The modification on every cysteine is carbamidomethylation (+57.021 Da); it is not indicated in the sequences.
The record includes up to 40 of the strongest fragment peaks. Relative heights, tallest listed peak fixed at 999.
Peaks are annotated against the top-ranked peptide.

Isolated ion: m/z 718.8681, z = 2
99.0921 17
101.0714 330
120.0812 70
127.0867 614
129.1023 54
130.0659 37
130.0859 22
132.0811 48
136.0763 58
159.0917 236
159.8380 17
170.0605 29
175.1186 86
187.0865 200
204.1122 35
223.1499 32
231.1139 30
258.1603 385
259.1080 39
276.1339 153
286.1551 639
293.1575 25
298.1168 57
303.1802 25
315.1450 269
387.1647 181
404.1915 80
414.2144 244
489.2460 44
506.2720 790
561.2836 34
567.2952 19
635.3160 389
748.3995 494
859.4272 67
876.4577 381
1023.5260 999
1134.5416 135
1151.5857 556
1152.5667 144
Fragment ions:
  175.1186 y1 +R
  506.2720 y4 +PFS
  635.3160 y5 +E
  748.3995 y6 +I
  876.4577 y7 +Q
  1023.5260 y8 +F
  1151.5857 y9 +Q
  286.1551 b2 +VW
  414.2144 b3 +Q
  561.2836 b4 +F
  489.2460 y4-NH3
  859.4272 y7-NH3
  567.2952 y9-H2O++
  258.1603 a2
  276.1339 int. QF
  315.1450 int. WQ
  404.1915 int. QFQ
  101.0714 Q immonium
  120.0812 F immonium
  159.0917 W immonium
Peptide call: VWQFQIEPFSR
Certainty: near certain
Mods: none
Mass error: -2.2 ppm
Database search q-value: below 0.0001
From protein: Putative Alpha/beta hydrolase fold (NVIE_007160, A0A060HI25)
Measured neutral mass: 1435.722 Da
Stretches of unproven order: V1-W2, P8-S10

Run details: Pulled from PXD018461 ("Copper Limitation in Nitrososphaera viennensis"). Source organism: Nitrososphaera viennensis EN76. Experimental condition: strain: EN76; material: cells; treatment: copper limitation (TETA chelator); time: 13 days; extract: TRIzol protein extract. Cleavage enzyme: trypsin. Analysis was carried out on Q Exactive Plus. Processing: isotope clusters collapsed and converted to charge 1; other peaks left as measured.